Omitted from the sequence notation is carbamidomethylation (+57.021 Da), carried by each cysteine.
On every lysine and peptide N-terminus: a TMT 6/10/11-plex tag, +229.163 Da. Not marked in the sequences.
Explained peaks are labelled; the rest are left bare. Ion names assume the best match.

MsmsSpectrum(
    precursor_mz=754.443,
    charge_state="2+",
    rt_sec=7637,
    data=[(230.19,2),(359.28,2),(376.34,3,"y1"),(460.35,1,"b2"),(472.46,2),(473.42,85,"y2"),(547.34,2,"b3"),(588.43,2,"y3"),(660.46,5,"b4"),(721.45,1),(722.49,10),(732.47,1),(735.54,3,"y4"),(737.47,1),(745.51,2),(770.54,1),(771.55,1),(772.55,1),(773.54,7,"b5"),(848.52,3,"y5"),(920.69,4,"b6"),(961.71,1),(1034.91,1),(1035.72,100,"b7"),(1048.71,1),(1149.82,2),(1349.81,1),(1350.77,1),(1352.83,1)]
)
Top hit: ETSLLFDPK
P(correct): 99%
Close rivals: nothing close
Mods: only the fixed ones
Molecular formula: C64[13C]8H116N12[15N]2O20
Calculated mass: 1506.8699 Da
Bond coverage: 7 of 8
Protein: Endoplasmic reticulum aminopeptidase 2 (ERAP2, Q6P179)
Precursor neutral mass: 1506.871 Da
Order not shown by the fragments: E1-T2

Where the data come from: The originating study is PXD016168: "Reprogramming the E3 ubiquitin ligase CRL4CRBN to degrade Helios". Sample organism: Homo sapiens. Sample conditions: run type: fraction series; strain: Jurkat; material: cells; health: T-cell acute lymphoblastic leukemia cell line; time: 4 hours; tmt channels: vehicle (DMSO) x3, ALV1 1 µM, ALV2 1 µM; fraction: 12. Cleavage enzyme: trypsin. Fragment spectra were generated by CID and measured on Orbitrap Fusion Lumos. Expect fragment mass errors of up to 0.5 m/z.